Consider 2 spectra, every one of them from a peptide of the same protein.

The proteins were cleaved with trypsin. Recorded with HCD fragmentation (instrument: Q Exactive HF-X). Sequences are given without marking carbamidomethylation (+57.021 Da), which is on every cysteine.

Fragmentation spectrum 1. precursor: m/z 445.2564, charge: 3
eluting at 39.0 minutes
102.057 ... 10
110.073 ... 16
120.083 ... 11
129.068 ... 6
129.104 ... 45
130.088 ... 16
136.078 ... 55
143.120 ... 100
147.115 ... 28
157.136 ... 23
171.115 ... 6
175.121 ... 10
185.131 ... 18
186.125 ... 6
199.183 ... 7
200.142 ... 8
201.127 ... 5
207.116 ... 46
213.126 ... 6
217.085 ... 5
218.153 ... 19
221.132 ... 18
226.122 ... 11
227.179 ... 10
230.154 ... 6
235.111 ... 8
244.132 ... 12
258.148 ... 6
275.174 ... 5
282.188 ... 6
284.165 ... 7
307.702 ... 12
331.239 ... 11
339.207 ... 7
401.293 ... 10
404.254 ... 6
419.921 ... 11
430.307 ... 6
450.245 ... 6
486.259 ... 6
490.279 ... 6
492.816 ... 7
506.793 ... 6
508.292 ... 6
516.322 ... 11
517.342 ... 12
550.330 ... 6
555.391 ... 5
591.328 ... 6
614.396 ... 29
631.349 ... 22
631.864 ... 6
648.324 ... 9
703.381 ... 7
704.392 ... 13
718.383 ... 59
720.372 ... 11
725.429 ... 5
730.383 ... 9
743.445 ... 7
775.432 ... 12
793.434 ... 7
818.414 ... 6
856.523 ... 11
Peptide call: AYDKLEPSVIAK
Reliability: 99%
Ions assigned:
y1 147.12
y2 218.15
y3 331.24
y4 430.31
y5 517.34
y6 614.40
y6 2+ 307.70
y7 743.45
y8 856.52
y9 2+ 492.82
y10 2+ 550.33
y11 2+ 631.86
b2 235.11
b5 591.33
b6 720.37
y1-H2O 129.10
y1-NH3 130.09
y2-H2O 200.14
y2-NH3 201.13
y7-H2O 725.43
a2 207.12
PSV internal 284.17
DKLE internal 486.26
imm(E) 102.06
imm(Y) 136.08

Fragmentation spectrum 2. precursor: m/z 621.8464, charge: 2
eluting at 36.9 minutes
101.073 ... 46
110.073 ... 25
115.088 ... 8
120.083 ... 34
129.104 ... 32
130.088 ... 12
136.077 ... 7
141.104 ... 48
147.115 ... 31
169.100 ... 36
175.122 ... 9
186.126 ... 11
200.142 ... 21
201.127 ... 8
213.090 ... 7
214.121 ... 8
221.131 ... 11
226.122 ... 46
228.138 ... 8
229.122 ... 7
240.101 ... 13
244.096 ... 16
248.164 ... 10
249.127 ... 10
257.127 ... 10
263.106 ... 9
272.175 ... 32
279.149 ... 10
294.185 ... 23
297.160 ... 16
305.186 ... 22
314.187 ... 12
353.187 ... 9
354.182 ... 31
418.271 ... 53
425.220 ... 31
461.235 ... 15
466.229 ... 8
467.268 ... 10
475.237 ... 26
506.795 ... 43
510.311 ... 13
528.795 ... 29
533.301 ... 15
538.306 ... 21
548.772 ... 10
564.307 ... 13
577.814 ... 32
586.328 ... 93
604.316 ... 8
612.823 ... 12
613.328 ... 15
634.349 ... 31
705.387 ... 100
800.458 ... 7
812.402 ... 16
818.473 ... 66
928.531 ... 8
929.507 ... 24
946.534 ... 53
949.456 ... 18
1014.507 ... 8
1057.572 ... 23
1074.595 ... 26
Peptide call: APQQIATDLGTK
Reliability: 99%
Ions assigned:
y1 147.12
y2 248.16
y3 305.19
y4 418.27
y5 533.30
y6 634.35
y7 705.39
y8 818.47
y9 946.53
y10 1074.60
y11 2+ 586.33
b2 169.10
b3 297.16
b4 425.22
b5 538.31
y1-H2O 129.10
y1-NH3 130.09
y8-H2O 800.46
y9-H2O 928.53
y9-NH3 929.51
y10-NH3 1057.57
y10-H2O 2+ 528.80
y11-NH3 2+ 577.81
b3-H2O 279.15
a2 141.10
a5 510.31
precursor-NH3 2+ 613.33
DL-CO internal 201.13
PQ internal 226.12
DL internal 229.12
QQ internal 257.13
PQQ internal 354.18
PQQI internal 467.27
imm(Q) 101.07

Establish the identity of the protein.
Arginine--tRNA ligase (argS, A0AAW9K761, Carnobacterium maltaromaticum).

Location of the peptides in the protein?
APQQIATDLGTK (53-64), AYDKLEPSVIAK (498-509).

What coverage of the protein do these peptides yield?
Residue count: 24 covered of 563 total (4%).